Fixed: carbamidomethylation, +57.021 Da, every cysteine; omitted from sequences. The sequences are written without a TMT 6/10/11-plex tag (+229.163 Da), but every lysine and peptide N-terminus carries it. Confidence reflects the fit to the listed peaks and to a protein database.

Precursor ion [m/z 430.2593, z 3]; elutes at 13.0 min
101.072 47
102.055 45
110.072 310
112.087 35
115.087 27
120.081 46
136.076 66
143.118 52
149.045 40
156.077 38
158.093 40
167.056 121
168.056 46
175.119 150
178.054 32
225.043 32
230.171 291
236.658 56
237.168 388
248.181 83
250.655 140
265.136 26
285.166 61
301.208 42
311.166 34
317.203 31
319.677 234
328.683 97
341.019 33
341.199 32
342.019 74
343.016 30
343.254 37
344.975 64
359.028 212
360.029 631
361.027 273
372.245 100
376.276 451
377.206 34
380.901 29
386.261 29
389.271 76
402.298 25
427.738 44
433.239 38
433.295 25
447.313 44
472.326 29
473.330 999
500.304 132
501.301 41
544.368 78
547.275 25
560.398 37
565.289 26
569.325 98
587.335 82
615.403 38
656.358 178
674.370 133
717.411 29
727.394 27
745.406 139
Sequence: AAQSSAAPK
Estimated probability: 99%
Chemical formula: C50[13C]8H99N13[15N]2O17
Calculated monoisotopic mass: 1287.7552 Da
Error: +0.6 ppm
Intensity explained: 47%
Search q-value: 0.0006
Precursor neutral mass: 1287.756 Da
Residues whose order the peaks leave open: none
Fragment annotation:
Q immonium	101.072
intact tag	230.171
y2++	237.168
b1	301.208
b2	372.245
y1	376.276
y2	473.330
b3	500.304
y3	544.368
b4-H2O	569.325
b4	587.335
y4	615.403
b5-H2O	656.358
b5	674.370
a6	717.411
b6-H2O	727.394
b6	745.406

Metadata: Source species: Rattus norvegicus. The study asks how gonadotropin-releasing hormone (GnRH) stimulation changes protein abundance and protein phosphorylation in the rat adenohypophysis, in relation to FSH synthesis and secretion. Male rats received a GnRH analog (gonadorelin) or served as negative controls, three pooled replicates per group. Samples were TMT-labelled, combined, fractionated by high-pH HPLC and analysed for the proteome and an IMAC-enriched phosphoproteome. The proteins were cleaved with trypsin. The fragmentation method was HCD, and the measurements were made on Q Exactive HF.